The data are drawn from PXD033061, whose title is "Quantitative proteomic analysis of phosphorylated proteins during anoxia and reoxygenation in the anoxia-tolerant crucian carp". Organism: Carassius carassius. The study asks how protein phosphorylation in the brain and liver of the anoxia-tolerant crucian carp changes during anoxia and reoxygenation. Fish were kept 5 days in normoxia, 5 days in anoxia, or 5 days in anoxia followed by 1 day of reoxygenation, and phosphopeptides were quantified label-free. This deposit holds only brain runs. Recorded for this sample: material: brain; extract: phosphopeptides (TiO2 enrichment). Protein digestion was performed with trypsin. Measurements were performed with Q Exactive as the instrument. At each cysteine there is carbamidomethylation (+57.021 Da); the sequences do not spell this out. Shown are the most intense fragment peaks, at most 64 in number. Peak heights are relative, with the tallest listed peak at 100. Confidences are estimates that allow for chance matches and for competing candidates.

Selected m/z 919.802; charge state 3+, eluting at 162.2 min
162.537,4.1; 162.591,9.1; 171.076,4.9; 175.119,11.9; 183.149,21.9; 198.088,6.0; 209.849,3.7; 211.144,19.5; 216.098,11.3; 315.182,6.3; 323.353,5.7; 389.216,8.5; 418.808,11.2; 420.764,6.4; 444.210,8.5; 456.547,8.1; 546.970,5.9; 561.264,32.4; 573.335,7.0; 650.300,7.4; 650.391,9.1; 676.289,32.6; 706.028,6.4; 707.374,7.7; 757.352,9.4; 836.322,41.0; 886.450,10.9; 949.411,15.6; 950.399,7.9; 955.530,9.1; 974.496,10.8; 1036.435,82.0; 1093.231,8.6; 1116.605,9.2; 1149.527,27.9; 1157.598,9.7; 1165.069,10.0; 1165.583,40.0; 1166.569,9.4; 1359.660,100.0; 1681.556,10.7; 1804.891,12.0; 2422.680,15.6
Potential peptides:
1) NTLDPVWKPFTVPLISLCN[Deamidated]GDVDR, 90%
Modifications: deamidation on N19; Calculated mass: 2756.3844 Da; Matched intensity: 63%; Bond coverage: 11 of 23; Precursor neutral mass: 2756.384 Da
Identified fragments: 175.119 is y1 | 183.149 is internal PL-CO | 198.088 is b2-H2O | 211.144 is internal PL | 216.098 is b2 | 315.182 is internal WK | 389.216 is y3 | 444.210 is b4 | 561.264 is y5 | 676.289 is y6 | 836.322 is y7 | 949.411 is y8 | 1036.435 is y9 | 1149.527 is y10 | 1157.598 is y20++ | 1359.660 is y12